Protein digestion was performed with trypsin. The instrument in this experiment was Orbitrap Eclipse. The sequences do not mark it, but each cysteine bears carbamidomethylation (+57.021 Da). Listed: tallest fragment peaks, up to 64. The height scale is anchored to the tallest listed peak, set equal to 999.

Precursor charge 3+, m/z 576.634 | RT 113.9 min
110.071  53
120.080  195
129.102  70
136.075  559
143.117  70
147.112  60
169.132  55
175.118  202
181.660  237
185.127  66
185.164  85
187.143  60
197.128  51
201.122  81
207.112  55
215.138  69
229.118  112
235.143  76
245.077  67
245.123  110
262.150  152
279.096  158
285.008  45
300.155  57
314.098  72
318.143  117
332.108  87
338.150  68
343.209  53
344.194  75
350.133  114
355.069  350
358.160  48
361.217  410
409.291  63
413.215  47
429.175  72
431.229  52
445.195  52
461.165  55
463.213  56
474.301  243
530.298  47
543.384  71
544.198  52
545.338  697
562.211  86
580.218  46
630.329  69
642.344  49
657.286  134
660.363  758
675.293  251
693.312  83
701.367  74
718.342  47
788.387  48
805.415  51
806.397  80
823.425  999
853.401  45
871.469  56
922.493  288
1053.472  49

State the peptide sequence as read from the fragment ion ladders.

The precursor at m/z 576.634, charge 3+, has a neutral mass of 1726.880 Da.

y series, reading in from the C-terminus, initial value water plus a proton (19.018):
y1 175.118: +156.100 = R
y2 262.150: +87.032 = S
y3 361.217: +99.067 = V
y4 474.301: +113.084 = L/I
y5 545.338: +71.037 = A
y6 660.363: +115.025 = D
y7 823.425: +163.062 = Y
y8 922.493: +99.068 = V
Gap from the last y ion to MH+: 805.39 = a stretch of undetermined residues

b series, reading in from the N-terminus, initial value a proton (1.007):
b2 229.118: +228.111 = possibly D + L/I, or E + V, or M + P (order not shown)
b3 358.160: +129.042 = E
b4 445.195: +87.035 = S
b6 693.312: +248.117 = possibly F + T (order not shown)
b7 806.397: +113.085 = L/I

Partial sequence: [228.111]ES[248.117]LVYDALVSR. L is written for L/I.

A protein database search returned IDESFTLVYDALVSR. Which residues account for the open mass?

228.111: ID, 228.111 by calculation
248.117: FT, 248.116 by calculation
Whole peptide: calculated 1726.878 Da, measured 1726.880.

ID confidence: 99%
Annotated peaks:
ion	m/z
F immonium	120.080
Y immonium	136.075
y1	175.118
internal AL	185.127
internal TL-CO	187.143
internal TL-H2O	197.128
a2	201.122
internal TL	215.138
b2	229.118
internal DE	245.077
y2-NH3	245.123
y2	262.150
internal YD	279.096
internal DAL	300.155
internal DES-H2O	314.098
internal DES	332.108
y3-H2O	343.209
y3-NH3	344.194
internal YDA	350.133
b3	358.160
y3	361.217
b4	445.195
internal YDAL	463.213
y4	474.301
y5	545.338
y11^2	642.344
y6	660.363
b6-H2O	675.293
b6	693.312
b7-H2O	788.387
y7-H2O	805.415
b7	806.397
y7	823.425
y8	922.493